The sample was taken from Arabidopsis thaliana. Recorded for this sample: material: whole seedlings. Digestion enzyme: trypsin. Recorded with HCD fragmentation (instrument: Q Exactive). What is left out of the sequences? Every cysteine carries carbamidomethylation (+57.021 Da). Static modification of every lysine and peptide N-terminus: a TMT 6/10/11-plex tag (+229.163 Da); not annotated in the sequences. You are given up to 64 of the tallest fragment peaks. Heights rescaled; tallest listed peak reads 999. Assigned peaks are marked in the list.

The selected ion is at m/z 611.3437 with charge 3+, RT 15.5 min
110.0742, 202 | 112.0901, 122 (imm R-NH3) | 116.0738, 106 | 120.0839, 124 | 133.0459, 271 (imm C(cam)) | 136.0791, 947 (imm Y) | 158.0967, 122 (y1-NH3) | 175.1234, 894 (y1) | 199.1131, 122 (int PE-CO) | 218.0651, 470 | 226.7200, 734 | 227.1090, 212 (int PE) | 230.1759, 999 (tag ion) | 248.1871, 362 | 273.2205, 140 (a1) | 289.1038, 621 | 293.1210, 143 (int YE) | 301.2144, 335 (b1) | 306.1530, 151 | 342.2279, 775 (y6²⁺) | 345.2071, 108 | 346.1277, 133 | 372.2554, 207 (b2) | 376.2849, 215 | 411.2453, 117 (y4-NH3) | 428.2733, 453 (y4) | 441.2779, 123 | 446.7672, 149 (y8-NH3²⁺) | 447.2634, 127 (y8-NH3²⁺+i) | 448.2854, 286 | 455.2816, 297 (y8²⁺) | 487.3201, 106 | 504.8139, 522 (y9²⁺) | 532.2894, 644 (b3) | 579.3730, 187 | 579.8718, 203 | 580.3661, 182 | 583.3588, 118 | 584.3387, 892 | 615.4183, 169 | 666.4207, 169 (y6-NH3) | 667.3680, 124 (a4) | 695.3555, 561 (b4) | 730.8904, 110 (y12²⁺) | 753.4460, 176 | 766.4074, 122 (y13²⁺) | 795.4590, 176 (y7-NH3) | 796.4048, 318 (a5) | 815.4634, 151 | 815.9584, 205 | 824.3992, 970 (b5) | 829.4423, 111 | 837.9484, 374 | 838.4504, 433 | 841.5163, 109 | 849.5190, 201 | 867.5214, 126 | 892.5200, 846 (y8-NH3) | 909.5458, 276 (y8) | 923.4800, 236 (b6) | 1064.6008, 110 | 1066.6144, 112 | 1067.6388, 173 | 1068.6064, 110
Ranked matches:
  AACYEVPEVRPGVR	almost certain
PTMs: only the fixed ones; Elemental formula: C77[13C]4H131N22[15N]O23S; Mass error: +26.1 ppm; Matched intensity: 59%; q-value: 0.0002; Residues whose order the peaks leave open: P7-E8, V9-R10, P11-V13